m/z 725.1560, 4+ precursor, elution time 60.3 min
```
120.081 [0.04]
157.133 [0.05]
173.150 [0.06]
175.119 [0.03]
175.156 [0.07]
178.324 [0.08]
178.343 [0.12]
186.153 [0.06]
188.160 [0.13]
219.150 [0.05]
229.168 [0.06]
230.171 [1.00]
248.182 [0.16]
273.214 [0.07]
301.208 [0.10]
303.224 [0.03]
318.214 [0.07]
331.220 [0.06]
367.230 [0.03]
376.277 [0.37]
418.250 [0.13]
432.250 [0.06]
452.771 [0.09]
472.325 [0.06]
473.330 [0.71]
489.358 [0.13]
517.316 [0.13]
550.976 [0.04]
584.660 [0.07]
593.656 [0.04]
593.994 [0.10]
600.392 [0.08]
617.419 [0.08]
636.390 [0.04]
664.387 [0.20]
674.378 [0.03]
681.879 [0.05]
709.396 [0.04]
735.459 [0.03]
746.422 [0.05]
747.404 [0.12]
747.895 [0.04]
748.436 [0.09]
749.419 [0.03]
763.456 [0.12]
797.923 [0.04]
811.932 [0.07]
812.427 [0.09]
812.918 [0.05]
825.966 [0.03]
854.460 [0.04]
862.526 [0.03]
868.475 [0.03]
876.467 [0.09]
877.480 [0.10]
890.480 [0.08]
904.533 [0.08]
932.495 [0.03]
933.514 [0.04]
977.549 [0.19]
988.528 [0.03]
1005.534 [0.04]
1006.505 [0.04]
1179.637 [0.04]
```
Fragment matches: {"376.277": "y1", "489.358": "y2", "617.419": "y3", "301.208": "b1", "432.250": "b2", "904.533": "b4", "452.771": "b4^2+", "825.966": "b8^2+", "550.976": "b8^3+", "890.480": "b9^2+", "593.994": "b9^3+", "674.378": "b11^3+", "600.392": "y3-NH3", "988.528": "y6-NH3", "273.214": "a1", "230.171": "cleaved tag"}
Candidate: [TMT6plex]-AMK[TMT6plex]DEEK[TMT6plex]MELQEMQLK[TMT6plex] 0.50; [TMT6plex]-AMK[TMT6plex]DEEK[TMT6plex]MEIQEMQLK[TMT6plex] 0.50
The sequence fits with Ile and with Leu.
Probably co-isolated: [TMT6plex]-TSVFVVDPK[TMT6plex] (2+, m/z 725.44): b2 418.250, y2 473.330, b3 517.316, b4 664.387, b5 763.456, b6 862.526, b7 977.549

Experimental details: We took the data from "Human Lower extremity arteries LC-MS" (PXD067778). Source species: Homo sapiens. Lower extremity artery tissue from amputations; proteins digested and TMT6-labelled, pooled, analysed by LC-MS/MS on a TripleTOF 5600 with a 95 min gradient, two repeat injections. Experimental condition: material: lower extremity artery. Protease used: trypsin. Recorded with HCD fragmentation (instrument: TripleTOF 5600).